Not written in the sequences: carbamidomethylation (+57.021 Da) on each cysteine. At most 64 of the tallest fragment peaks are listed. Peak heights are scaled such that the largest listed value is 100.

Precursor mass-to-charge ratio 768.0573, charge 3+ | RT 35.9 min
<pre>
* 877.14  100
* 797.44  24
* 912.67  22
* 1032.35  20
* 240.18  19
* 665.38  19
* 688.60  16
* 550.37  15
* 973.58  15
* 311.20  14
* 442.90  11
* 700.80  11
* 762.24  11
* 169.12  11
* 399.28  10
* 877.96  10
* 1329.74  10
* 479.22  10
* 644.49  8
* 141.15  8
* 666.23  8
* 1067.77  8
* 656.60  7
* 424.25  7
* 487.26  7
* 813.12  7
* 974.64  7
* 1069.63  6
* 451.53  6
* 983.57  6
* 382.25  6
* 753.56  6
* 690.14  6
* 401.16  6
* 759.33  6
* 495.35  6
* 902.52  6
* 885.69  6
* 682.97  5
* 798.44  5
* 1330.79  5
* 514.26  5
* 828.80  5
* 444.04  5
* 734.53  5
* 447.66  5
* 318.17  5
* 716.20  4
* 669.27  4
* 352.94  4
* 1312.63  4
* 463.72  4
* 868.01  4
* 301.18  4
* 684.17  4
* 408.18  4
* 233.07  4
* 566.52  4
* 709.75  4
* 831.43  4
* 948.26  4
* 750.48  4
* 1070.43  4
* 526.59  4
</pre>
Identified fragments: 301.18 = y3, 514.26 = y5, 797.44 = y8, 399.28 = y8 2+, 1069.63 = y11, 1329.74 = y13, 665.38 = y13 2+, 700.80 = y14 2+, 877.14 = y18 2+, 912.67 = y19 2+, 948.26 = y20 2+, 983.57 = y21 2+, 1032.35 = y22 2+, 688.60 = y22 3+, 1067.77 = y23 2+, 169.12 = b2, 240.18 = b3, 408.18 = b5, 479.22 = b6, 550.37 = b7, 831.43 = b10, 902.52 = b11, 973.58 = b12, 487.26 = b12 2+, 753.56 = b17 2+, 1312.63 = y13-NH3, 868.01 = y18-H2O 2+, 141.15 = a2, 762.24 = precursor-H2O 3+, 798.44 = y8 M+1, 974.64 = b12 M+1, 1330.79 = y13 M+1
Peptide candidates:
- APAPAAAPPSAAPYGTNPGEGRPGK: confident
Mods: none
Molecular formula: C101H156N30O32
Precursor error: -0.1 ppm
Intensity explained: 68%
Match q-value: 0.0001
Precursor neutral mass: 2301.150 Da

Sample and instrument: Origin (species): Methylorubrum extorquens PA1. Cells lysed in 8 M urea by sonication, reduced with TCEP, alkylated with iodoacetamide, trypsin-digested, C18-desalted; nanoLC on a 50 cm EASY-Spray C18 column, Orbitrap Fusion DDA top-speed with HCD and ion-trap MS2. Experimental condition: strain: PA1; material: bacterial cells; setting: in planta (Arabidopsis thaliana phyllosphere). Cleaved with trypsin. Instrument used: Orbitrap Fusion. Fragmentation used: HCD. Fragment masses are of low resolution, good to about 0.5 m/z.